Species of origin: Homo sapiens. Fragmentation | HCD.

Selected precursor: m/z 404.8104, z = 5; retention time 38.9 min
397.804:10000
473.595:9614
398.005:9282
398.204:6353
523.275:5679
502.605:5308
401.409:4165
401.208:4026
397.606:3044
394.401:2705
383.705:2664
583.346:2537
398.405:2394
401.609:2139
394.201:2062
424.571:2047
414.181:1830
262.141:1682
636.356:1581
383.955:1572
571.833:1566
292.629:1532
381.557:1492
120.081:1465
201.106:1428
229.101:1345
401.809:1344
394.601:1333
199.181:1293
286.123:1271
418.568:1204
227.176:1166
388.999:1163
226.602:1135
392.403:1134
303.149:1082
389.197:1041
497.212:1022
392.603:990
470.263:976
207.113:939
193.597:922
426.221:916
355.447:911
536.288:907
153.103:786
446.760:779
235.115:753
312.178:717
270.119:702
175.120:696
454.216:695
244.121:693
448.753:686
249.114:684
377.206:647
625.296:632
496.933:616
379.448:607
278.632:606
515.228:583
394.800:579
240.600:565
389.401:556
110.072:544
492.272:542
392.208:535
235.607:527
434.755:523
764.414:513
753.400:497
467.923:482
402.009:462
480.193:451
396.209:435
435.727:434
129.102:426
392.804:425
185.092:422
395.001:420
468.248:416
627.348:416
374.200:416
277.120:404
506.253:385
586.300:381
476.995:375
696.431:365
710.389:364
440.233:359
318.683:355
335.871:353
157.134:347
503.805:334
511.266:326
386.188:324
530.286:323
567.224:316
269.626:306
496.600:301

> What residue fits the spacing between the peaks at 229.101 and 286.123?
That is a gap of 57.022, so it matches glycine (G) (residue mass 57.021).

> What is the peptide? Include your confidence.
PMGQTSFEHLKQLPNHR 99%

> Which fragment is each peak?
110.072  immonium H
120.081  immonium F
175.120  y1
201.106  a2
229.101  b2
262.141  y4 2+
286.123  b3
312.178  y2
318.683  y5 2+
335.871  y8 3+
374.200  y6-NH3 2+
381.557  y9 3+
386.188  a4
401.208  prec-H2O 5+
401.409  prec-NH3 5+
401.609  prec-NH3 5+ isotope
401.809  prec-NH3 5+ 2nd isotope
402.009  prec-NH3 5+ 3rd isotope
414.181  b4
424.571  y10 3+
426.221  y3
446.760  y7 2+
473.595  y11 3+
502.605  y12 3+
506.253  y4-NH3
515.228  b5
523.275  y4
536.288  y13 3+
571.833  y9 2+
627.348  y10-H2O 2+
636.356  y5
753.400  y12 2+
764.414  y6

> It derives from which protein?
Putative protein-lysine deacylase ABHD14B (ABHD14B, Q96IU4), residues 163 to 179.